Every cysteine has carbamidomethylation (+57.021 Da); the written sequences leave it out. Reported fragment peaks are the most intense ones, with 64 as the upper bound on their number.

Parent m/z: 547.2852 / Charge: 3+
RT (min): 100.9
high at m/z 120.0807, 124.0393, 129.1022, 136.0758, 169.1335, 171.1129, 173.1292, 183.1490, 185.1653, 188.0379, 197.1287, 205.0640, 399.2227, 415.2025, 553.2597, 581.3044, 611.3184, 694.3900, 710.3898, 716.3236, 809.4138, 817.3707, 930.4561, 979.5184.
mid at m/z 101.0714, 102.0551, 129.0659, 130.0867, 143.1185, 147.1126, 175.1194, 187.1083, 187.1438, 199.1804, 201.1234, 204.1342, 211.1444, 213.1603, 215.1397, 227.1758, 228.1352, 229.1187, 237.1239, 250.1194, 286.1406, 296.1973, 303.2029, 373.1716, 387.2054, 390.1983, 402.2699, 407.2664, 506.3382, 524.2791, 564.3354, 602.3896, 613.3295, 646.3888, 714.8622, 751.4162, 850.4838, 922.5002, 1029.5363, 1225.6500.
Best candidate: GM[Oxidation]PIPVVITYYQDK, firm, 99%
Modified residues: oxidation on M2
Formula: C76H118N16O22S
Theoretical neutral mass: 1638.8327 Da
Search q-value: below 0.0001
Neutral mass: 1638.834 Da
Ions assigned: 147.1126 y1 | 390.1983 y3 | 553.2597 y4 | 716.3236 y5 | 817.3707 y6 | 930.4561 y7 | 1225.6500 y10 | 613.3295 y10^2 | 205.0640 b2 | 415.2025 b4 | 611.3184 b6 | 710.3898 b7 | 129.1022 y1-H2O | 130.0867 y1-NH3 | 373.1716 y3-NH3 | 646.3888 b7-CH4SO | 387.2054 a4 | 296.1973 int PVV | 407.2664 int PIPV | 101.0714 imm Q | 136.0758 imm Y
Looks chimeric with: LGIDLGFTTR, charge 2, m/z 546.81; its peaks: 171.1129 b2 | 175.1194 y1 | 399.2227 b4 | 524.2791 y4 | 581.3044 y5 | 694.3900 y6 | 809.4138 y7 | 922.5002 y8 | 979.5184 y9

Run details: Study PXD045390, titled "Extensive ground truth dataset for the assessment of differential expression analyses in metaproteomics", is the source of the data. The proteins were cleaved with trypsin. Which instrument and fragmentation? Orbitrap Exploris 480 and HCD.